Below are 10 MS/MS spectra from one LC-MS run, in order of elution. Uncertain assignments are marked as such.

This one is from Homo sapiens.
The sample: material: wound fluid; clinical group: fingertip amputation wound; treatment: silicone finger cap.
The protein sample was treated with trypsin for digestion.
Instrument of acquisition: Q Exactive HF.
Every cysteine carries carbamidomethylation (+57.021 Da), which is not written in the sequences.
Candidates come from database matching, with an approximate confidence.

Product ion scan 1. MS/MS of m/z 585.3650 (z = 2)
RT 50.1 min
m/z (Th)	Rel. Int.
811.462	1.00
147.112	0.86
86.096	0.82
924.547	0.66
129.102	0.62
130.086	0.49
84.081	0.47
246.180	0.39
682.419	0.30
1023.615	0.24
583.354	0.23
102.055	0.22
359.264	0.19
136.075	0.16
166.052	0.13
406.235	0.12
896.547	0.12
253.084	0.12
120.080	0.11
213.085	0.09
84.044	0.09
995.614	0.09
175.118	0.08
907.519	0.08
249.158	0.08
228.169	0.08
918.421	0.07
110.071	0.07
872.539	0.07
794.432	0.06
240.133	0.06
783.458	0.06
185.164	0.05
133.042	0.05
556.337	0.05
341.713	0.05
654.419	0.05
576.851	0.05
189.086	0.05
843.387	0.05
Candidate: unidentified

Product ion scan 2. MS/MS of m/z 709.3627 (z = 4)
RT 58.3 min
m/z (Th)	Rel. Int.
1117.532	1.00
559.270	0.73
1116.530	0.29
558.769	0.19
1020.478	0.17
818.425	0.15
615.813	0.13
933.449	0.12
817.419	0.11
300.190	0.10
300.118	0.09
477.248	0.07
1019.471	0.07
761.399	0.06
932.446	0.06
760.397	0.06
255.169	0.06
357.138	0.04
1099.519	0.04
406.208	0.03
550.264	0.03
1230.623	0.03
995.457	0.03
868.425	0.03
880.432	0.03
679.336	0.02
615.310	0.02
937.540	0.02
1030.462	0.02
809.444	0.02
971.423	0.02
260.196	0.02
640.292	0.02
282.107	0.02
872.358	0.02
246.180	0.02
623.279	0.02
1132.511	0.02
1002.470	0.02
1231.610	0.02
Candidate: none found

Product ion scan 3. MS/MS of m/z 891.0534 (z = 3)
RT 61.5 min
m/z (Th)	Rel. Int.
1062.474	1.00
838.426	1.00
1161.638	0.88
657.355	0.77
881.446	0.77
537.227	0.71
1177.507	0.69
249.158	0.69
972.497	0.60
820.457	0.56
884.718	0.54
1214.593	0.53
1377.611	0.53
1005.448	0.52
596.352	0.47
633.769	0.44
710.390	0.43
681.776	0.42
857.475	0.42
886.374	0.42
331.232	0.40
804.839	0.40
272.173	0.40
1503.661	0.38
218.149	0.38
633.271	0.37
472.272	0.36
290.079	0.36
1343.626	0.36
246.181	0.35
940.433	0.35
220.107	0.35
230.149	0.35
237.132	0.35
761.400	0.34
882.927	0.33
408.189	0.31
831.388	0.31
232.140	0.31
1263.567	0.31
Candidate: DK[Acetyl]ATFGCHDGYSLDGPEEIECTK
Posterior probability: 20%
Other contenders: [Acetyl]-DKATFGCHDGYSLDGPEEIECTK - 5%
The site of the modification is ambiguous.
Annotation (top candidate):
- y9, 1062.474
- y4, 537.227
- y10, 1177.507
- y12, 1377.611
- y8, 1005.448
- y2-H2O, 230.149
- y3, 408.189

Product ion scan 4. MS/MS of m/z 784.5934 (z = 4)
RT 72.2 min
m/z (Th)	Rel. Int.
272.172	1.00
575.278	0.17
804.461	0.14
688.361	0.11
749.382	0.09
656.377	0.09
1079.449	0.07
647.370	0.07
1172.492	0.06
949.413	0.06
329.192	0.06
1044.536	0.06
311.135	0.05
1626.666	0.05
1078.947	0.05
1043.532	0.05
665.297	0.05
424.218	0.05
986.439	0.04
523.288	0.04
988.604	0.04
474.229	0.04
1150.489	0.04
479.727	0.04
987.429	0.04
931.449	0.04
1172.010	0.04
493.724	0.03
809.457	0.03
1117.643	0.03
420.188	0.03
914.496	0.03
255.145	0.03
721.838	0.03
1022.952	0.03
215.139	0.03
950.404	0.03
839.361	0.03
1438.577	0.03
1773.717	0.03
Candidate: LDTRPFCSGRGNFSTEGCGCVCEPGWK via the M+1 peak
Posterior probability: 40%
Annotation:
- y19++, 1079.449
- y14, 1626.666
- y12, 1438.577
- y15, 1773.717

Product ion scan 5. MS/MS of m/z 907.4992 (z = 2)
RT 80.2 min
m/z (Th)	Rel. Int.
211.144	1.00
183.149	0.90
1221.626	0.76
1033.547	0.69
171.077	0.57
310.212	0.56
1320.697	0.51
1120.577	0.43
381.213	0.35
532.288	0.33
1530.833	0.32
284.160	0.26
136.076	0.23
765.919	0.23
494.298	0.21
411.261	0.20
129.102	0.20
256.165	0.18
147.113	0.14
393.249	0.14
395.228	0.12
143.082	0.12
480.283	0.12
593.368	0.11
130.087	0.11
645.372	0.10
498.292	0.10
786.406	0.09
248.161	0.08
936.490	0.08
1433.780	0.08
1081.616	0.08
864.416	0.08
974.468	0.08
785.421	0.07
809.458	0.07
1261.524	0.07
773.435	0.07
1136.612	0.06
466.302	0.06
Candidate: [Delta:H(2)C(2)]-SGIPIVTSPYQIHFTK
Posterior probability: 85%
Annotation:
- int. IP, 211.144
- int. IP-CO, 183.149
- y10, 1221.626
- y8, 1033.547
- b2, 171.077
- int. PIV, 310.212
- y11, 1320.697
- y9, 1120.577
- b4, 381.213
- y4, 532.288
- y13, 1530.833
- b3, 284.160
- imm. Y, 136.076
- y13++, 765.919
- b5, 494.298
- int. PIVT, 411.261
- y1-H2O, 129.102
- a3, 256.165
- y1, 147.113
- y3, 395.228
- a2, 143.082
- b6, 593.368
- y1-NH3, 130.087
- y5, 645.372
- int. PIVTS, 498.292
- y2, 248.161
- y7, 936.490
- y12, 1433.780
- y6, 773.435
- a5, 466.302

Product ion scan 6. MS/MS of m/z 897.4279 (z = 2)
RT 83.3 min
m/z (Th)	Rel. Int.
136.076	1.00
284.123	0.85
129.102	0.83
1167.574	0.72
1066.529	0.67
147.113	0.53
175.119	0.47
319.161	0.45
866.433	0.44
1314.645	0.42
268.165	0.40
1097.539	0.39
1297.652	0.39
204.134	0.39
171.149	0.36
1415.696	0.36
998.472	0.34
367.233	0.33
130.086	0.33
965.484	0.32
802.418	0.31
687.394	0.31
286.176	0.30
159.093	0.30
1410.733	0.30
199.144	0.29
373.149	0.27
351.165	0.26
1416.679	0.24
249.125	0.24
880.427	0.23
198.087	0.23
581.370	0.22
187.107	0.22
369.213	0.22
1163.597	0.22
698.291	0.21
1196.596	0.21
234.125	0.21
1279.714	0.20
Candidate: no peptide assigned

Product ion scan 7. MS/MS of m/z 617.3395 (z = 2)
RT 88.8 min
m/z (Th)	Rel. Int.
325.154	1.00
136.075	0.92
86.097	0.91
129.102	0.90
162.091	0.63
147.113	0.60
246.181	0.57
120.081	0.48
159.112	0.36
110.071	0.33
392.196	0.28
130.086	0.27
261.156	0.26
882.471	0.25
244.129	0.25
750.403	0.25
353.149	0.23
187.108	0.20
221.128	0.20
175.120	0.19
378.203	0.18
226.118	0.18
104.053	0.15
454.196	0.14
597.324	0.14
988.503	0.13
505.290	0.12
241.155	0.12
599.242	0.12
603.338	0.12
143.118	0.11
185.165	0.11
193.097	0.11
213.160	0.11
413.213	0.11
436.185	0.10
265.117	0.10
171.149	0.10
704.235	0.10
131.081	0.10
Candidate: [Formyl]-LVDKFLEDVK
Posterior probability: 85%
Annotation:
- imm. L/I, 86.097
- y1-H2O, 129.102
- y1, 147.113
- y2, 246.181
- imm. F, 120.081
- y1-NH3, 130.086
- y6, 750.403
- b8, 988.503
- b2, 241.155
- y5, 603.338
- a2, 213.160

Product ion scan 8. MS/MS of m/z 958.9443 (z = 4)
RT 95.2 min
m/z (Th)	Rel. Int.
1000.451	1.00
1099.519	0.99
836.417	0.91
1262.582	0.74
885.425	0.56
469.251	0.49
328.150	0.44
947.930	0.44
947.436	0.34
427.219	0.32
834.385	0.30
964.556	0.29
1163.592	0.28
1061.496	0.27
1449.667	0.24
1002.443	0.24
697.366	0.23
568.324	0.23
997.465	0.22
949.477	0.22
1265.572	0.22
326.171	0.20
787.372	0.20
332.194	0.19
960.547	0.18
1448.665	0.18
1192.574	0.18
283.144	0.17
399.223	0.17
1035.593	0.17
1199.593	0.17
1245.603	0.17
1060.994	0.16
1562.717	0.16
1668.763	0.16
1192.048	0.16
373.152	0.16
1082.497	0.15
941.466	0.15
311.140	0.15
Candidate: not identified

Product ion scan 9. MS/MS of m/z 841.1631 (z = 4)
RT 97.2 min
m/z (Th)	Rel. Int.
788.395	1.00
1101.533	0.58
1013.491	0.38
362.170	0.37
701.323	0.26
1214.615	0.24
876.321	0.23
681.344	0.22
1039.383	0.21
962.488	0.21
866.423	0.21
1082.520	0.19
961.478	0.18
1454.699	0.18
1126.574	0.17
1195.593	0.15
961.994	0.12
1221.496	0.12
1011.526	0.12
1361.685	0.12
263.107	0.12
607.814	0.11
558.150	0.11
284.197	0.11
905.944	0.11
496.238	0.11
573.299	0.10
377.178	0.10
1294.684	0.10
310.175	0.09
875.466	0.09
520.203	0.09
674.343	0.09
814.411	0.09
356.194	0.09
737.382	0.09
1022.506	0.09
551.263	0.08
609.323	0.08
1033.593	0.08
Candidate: RM[Oxidation]PCAEDYLSVVLNQLCVLH[Oxidation]EKTPVSDR
Posterior probability: 30%
Annotation:
- b7, 876.321
- b8, 1039.383
- b10-H2O, 1221.496
- y5, 573.299
- y3, 377.178
- b8++, 520.203
- y6, 674.343
- y19+++, 737.382

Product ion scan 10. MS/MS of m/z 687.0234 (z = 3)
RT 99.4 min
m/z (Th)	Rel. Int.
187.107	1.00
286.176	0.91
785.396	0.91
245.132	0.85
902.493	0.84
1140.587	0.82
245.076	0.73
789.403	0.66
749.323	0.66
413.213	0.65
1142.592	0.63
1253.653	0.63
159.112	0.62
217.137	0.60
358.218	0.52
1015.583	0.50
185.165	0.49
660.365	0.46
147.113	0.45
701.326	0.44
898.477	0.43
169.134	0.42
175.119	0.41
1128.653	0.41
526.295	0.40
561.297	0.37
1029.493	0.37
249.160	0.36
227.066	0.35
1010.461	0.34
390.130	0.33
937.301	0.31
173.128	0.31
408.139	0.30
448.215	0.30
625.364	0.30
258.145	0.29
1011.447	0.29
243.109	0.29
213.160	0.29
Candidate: EDYLSVVLNQLCVLHEK
Posterior probability: 99%
Annotation:
- int. SVV, 286.176
- y6, 785.396
- y9, 1140.587
- b2, 245.076
- y3, 413.213
- y10, 1253.653
- y1, 147.113
- y7, 898.477
- y4, 526.295
- b2-H2O, 227.066
- b3-H2O, 390.130
- b3, 408.139
- y5, 625.364
- y2-H2O, 258.145